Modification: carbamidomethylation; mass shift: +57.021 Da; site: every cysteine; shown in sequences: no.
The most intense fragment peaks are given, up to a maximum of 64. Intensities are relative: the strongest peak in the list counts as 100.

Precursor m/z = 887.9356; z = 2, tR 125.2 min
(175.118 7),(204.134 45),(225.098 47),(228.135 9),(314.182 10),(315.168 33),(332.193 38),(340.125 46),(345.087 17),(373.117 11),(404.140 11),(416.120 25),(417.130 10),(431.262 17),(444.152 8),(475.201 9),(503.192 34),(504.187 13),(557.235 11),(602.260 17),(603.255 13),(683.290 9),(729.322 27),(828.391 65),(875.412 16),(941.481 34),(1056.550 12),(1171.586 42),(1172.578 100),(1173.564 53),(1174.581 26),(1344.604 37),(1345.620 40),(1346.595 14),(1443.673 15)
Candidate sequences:
#1 M[Oxidation]QD[Dehydrated]AITAVINSSDVQGK	high, 85%
#2 none of these	very low, 15%
Mods: oxidation on M1 and dehydration on D3 | Calculated monoisotopic mass: 1773.8567 Da | Precursor mass error: -0.0 ppm | Neutral mass: 1773.857 Da | Order taken from the database: M1-D3, T6-A7, N10-D13, G16-K17
Peak annotations:
- 204.134: y2
- 314.182: y3-H2O
- 315.168: y3-NH3
- 332.193: y3
- 373.117: b3
- 404.140: int(NSSD)
- 431.262: y4
- 444.152: b4
- 557.235: b5
- 729.322: b7
- 828.391: b8
- 941.481: b9
- 1344.604: b13
- 1443.673: b14

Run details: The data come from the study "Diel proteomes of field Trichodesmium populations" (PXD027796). Sample details: organism: Trichodesmium; material: colonies of mixed morphology; setting: open ocean surface, subtropical Atlantic; extract: SDS protein extract, tryptic digest. Proteins were cut into peptides with trypsin. These spectra were measured on Q Exactive HF.